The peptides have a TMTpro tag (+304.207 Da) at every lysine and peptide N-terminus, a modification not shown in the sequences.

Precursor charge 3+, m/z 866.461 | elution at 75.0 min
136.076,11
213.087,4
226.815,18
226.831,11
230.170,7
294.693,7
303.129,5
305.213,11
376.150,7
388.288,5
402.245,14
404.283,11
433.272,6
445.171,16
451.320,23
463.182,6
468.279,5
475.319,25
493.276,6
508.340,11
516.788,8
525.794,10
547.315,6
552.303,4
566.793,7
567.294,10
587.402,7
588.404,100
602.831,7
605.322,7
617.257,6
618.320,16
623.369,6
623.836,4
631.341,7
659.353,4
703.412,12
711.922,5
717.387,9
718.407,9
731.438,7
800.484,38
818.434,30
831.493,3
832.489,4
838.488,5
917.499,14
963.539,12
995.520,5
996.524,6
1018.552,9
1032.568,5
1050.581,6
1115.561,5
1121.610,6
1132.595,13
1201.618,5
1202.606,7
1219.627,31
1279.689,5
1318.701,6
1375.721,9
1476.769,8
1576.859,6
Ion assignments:
136.076 → imm. Y
213.087 → int. PD
303.129 → int. SNT
305.213 → whole tag
376.150 → int. PDY
402.245 → y3
404.283 → b1
463.182 → int. PDYS
475.319 → b2
566.793 → y10++
567.294 → y10++ iso1
588.404 → b3
618.320 → y5
717.387 → y6
800.484 → b5
818.434 → y7
917.499 → y8
963.539 → b6
1018.552 → y9
1032.568 → b7-H2O
1050.581 → b7
1115.561 → y10-NH3
1121.610 → b8
1132.595 → y10
1201.618 → y11-H2O
1202.606 → y11-NH3
1219.627 → y11
1279.689 → b10
1318.701 → y12
1375.721 → y13
1476.769 → y14
Peptide call: VAIPDYSATGVSNTVTVTDNLR
P(correct): 99%
Formula: C106[13C]7H186N28[15N]2O39
Monoisotopic mass: 2596.3669 Da
Bonds covered: 17 of 21
Protein match: Putative extracellular serine protease (Bd0376, Q6MQT4)
Location: 454-475
Taxon: Bdellovibrio bacteriovorus
Neutral mass: 2596.361 Da
Residues whose order the peaks leave open: P4-D5, T18-D19, N20-R22

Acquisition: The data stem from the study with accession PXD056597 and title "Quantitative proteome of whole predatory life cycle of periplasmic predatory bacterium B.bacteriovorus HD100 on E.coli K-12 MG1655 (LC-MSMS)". The origin of the sample is Bdellovibrio bacteriovorus HD100. The sample: strain: HD100 and K-12 MG1655; material: cell pellet; genotype: wild type; medium: Ca/HEPES buffer. The protein sample was treated with trypsin for digestion. The instrument in this experiment was Orbitrap Fusion Lumos.